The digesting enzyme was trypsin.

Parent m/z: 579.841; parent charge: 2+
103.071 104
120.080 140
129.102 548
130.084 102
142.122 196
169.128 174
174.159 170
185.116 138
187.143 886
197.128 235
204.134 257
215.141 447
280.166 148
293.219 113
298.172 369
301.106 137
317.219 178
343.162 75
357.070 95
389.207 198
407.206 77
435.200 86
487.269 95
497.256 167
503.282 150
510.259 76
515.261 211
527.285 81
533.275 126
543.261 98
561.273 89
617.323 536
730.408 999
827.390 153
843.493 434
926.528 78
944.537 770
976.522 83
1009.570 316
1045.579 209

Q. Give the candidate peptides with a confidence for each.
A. LTTLLNDALGK 0.99

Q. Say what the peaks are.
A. y7 730.408, a2 187.143, y9 944.537, y1-H2O 129.102, y6 617.323, b2 215.141, y8 843.493, b3-H2O 298.172, y2 204.134, b2-H2O 197.128, y10 1045.579, y3 317.219, y5 503.282, y1-NH3 130.084, y9-H2O 926.528, LND internal 343.162

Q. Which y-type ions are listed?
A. y2, y3, y5, y6, y7, y8, y9 and y10.